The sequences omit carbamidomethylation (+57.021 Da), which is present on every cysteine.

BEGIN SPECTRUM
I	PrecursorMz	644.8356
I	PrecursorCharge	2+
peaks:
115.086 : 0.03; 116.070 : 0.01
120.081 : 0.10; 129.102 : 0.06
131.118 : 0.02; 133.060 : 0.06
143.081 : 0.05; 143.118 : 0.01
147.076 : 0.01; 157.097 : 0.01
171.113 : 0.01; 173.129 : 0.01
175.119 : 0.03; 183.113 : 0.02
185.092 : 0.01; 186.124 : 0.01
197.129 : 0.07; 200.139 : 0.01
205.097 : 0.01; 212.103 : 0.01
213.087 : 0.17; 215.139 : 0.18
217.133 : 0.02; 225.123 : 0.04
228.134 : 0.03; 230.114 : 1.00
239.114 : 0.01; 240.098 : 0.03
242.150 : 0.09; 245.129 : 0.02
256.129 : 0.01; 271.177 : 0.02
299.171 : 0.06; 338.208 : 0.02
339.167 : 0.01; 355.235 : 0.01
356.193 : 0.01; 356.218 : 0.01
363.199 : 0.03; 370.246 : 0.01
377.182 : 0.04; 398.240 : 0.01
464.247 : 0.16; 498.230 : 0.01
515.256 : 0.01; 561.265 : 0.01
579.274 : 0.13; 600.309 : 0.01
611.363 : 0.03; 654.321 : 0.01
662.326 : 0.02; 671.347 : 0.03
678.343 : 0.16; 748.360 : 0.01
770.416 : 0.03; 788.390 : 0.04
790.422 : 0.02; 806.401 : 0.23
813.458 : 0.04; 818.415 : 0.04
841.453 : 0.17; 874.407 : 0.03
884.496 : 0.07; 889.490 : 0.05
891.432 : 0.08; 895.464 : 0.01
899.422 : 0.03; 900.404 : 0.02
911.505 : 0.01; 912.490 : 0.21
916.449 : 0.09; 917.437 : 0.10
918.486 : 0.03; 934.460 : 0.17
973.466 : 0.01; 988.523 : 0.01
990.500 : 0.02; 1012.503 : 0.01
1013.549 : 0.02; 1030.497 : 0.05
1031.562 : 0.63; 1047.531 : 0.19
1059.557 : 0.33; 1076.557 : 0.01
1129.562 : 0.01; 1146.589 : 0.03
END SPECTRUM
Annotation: 115.086 a(2), 120.081 imm(F), 129.102 internal-VG-28, 133.060 y(1), 143.081 b(2), 143.118 internal-AV-28, 157.097 internal-VG, 171.113 internal-AV, 212.103 y(2)-18, 213.087 y(2)-17, 217.133 internal-FP-28, 228.134 internal-AVG, 230.114 y(2), 242.150 b(3), 245.129 internal-FP, 271.177 a(4), 299.171 b(4), 370.246 a(5), 377.182 y(3), 398.240 b(5), 515.256 y(10)-18^2, 600.309 y(12)-18^2, 611.363 b(7), 813.458 a(9), 841.453 b(9), 874.407 y(8)-17, 884.496 a(10), 891.432 y(8), 895.464 b(10)-17, 912.490 b(10), 973.466 y(9)-17, 990.500 y(9), 1030.497 y(10)-17, 1031.562 a(11), 1047.531 y(10), 1059.557 b(11), 1129.562 y(11)-17, 1146.589 y(11)
Leading candidate: AAVGVGRTEAFPN
Confidence: 0.99
Molecular formula: C56H89N17O18 | Theoretical neutral mass: 1287.6571 Da | Precursor error: -0.4 ppm | Explained intensity: 65% | Bond coverage: 9 of 12 | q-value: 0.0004 | Source protein: Cytochrome b-c1 complex subunit 1, mitochondrial (ucr-1, P98080) | Residues: 446-458 | Protein's organism: Caenorhabditis elegans | Precursor neutral mass: 1287.657 Da | Specificity: one end was not made by the enzyme | Residues whose order the peaks leave open: G6-R7, T8-E9

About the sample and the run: The biological source of the sample is Caenorhabditis elegans. Sample details: strain: syp-4::ha(ie29); gfp::cosa-1(meIs8); genotype: HA-tagged SYP-4, GFP-tagged COSA-1; material: meiotic nuclei from germline; time: young adult (48 hours after L1); medium: peptone-enriched nematode growth medium with E. coli OP50; treatment: bait: anti-HA antibody (SYP-4::HA); extract: anti-HA immunoprecipitation, in-gel digestion. Peptides were produced with chymotrypsin as the protease.